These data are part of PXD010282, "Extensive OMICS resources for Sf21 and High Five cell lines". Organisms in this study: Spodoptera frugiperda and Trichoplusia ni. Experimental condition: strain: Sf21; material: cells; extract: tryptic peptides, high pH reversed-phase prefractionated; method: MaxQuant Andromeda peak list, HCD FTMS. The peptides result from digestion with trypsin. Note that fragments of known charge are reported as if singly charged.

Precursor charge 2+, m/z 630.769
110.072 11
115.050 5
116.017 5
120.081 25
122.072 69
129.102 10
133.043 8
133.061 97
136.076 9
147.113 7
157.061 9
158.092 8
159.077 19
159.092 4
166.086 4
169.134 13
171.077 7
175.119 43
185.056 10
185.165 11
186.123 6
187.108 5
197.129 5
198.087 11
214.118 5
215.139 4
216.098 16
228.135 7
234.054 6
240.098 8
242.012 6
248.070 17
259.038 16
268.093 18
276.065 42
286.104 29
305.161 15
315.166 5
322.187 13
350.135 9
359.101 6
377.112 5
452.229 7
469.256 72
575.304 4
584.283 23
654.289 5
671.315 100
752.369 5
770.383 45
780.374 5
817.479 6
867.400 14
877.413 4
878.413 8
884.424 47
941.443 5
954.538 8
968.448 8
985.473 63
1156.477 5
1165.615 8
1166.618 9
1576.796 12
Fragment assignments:
  175.119 y1
  322.187 y2
  469.256 y3
  584.283 y4
  671.315 y5
  770.383 y6
  884.424 y7
  985.473 y8
  276.065 b2
  377.112 b3
  158.092 y1-NH3
  305.161 y2-NH3
  452.229 y3-NH3
  654.289 y5-NH3
  752.369 y6-H2O
  867.400 y7-NH3
  968.448 y8-NH3
  359.101 b3-H2O
  248.070 a2
  186.123 internal NV-CO
  187.108 internal VS
  198.087 internal TN-H2O
  214.118 internal NV
  216.098 internal TN
  315.166 internal TNV
  350.135 internal SDF
  120.081 F immonium
  133.043 C(cam) immonium
Candidate: DC[+57.0215]TNVSDFFR
Reliability: almost certain
Modified residues: carbamidomethylation on C2; Theoretical neutral mass: 1259.5241 Da; Share of listed intensity explained: 57%; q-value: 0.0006; Species: Spodoptera frugiperda; Observed mass: 1259.523 Da; Order not shown by the fragments: D1-C2